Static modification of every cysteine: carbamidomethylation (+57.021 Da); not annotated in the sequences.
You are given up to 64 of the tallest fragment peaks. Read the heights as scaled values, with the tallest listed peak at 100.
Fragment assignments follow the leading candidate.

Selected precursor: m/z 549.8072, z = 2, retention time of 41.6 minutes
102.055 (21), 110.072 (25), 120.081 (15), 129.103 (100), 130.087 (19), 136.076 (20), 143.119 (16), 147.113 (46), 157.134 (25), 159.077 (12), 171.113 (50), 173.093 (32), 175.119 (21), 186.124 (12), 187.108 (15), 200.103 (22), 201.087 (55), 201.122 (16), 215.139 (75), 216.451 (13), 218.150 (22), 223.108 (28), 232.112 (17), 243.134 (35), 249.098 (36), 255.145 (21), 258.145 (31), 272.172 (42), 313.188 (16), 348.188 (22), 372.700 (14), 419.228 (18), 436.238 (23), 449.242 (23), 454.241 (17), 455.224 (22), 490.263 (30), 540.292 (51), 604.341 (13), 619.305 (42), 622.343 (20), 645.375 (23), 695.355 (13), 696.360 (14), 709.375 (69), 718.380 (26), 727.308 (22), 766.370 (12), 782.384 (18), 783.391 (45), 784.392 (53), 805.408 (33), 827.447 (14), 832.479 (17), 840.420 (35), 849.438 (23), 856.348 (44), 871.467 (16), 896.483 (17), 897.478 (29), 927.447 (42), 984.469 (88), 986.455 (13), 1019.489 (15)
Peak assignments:
102.055	immonium E
136.076	immonium Y
175.119	y1
255.145	y2-NH3
272.172	y2
436.238	y7(2+)
454.241	b4
645.375	y5
827.447	b7
871.467	y7
Top candidate: RAPEPLYPR
Estimated confidence: 0.90
PTMs: none | Calculated mass: 1097.5982 Da | Precursor error: +1.5 ppm | Backbone bonds with an ion: 4 of 8 | Protein: DnaJ homolog subfamily B member 5 (Dnajb5, O89114) | Protein positions: 155-163 | Organism: Mus musculus
Probably mixed in: KSDGKIDVSVEAASGGK/3 at m/z 549.96, with y1 147.113, y4 348.188, y5 419.228, y6 490.263, y7 619.305, y8 718.380, y9 805.408

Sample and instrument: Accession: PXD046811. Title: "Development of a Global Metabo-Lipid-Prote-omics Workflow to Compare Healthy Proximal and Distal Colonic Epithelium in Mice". The material is from Mus musculus. Sample details: genotype: wild type; health: healthy. Peptides were produced with trypsin as the protease. The spectra come from Q Exactive HF-X, and fragmentation was by HCD.